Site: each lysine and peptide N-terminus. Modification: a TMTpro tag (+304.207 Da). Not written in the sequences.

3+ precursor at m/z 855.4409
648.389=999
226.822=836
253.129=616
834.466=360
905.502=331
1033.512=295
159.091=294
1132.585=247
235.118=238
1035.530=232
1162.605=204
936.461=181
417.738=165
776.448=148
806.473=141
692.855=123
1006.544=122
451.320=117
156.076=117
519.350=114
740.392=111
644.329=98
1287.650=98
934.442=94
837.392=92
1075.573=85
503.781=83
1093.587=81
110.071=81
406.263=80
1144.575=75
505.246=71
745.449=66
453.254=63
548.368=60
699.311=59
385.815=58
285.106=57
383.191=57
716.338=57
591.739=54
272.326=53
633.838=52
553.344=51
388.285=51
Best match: TLEWATSSPPPFYNFAVVPH
Estimated confidence: near certain, 99%
Elemental formula: C117[13C]7H175N25[15N]2O32; Monoisotopic mass: 2563.3072 Da; Explained intensity: 56%; Bonds covered: 11 of 19; Precursor neutral mass: 2563.301 Da; Termini: one end was not made by the enzyme
Interpreted peaks: H immonium (110.07); y1 (156.08); W immonium (159.09); y2-H2O (235.12); y2 (253.13); b1 (406.26); internal PPFY (505.25); b2 (519.35); y11(2+) (644.33); b3 (648.39); y12(2+) (692.86); internal PPPFYN (716.34); a4 (806.47); b4 (834.47); b5 (905.50); b6 (1006.54); b7-H2O (1075.57); b7 (1093.59); b8-H2O (1162.61); y11 (1287.65)

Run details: Digestion was done with trypsin. For these measurements the instrument was Orbitrap Fusion Lumos.